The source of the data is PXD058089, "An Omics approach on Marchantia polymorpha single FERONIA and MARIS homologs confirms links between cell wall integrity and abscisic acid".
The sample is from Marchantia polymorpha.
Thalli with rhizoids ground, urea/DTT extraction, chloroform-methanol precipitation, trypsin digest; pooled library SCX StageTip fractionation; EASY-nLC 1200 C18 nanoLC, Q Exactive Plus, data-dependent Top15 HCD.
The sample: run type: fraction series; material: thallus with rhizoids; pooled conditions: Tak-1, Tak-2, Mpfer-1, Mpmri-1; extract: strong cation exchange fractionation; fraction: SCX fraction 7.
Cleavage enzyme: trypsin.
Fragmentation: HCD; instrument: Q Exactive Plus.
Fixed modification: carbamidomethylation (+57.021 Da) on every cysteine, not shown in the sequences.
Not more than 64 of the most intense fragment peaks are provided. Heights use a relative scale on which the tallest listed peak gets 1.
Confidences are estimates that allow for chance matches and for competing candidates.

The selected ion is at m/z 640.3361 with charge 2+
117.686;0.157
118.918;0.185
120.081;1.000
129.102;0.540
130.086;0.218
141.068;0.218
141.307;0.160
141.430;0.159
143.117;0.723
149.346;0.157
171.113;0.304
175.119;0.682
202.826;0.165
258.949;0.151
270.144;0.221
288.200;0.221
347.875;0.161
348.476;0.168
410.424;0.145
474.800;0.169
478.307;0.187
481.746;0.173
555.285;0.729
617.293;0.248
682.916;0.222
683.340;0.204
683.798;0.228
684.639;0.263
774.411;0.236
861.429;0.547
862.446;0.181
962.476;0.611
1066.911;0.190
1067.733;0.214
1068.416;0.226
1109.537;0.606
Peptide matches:
1. AVFTSDDQLKR | 0.99
Elemental formula: C55H90N16O19
Explained intensity: 51%
Annotation:
* 120.081 = immonium F
* 143.117 = a2
* 171.113 = b2
* 175.119 = y1
* 481.746 = y8++
* 555.285 = y9++
* 774.411 = y6
* 861.429 = y7
* 962.476 = y8
* 1109.537 = y9